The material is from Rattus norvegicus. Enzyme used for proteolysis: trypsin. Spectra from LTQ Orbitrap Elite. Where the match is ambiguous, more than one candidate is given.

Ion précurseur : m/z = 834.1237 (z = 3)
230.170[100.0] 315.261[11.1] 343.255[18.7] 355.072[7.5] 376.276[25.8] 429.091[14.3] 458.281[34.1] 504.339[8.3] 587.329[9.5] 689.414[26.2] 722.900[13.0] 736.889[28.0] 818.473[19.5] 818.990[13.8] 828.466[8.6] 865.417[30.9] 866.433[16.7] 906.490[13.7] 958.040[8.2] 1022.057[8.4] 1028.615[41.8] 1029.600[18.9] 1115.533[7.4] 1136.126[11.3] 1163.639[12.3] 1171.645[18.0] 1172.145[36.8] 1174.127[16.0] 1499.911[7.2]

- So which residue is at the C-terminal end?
  It is lysine (K).

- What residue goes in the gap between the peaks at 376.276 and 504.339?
  The spacing of 128.063 matches glutamine (Q), whose residue mass is 128.059.

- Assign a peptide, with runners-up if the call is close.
  (+229.16)-IDEYDYSK(+229.16)PIEGQQK(+229.16) - high, 99%

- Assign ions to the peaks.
  230.170 -> tag ion | 315.261 -> a1 | 343.255 -> b1 | 376.276 -> y1 | 458.281 -> b2 | 504.339 -> y2 | 587.329 -> b3 | 689.414 -> y4 | 736.889 -> b8^2 | 818.473 -> y5 | 865.417 -> b5 | 906.490 -> b11^2 | 1022.057 -> y13^2

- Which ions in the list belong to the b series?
  b1, b2, b3, b5, b8 and b11.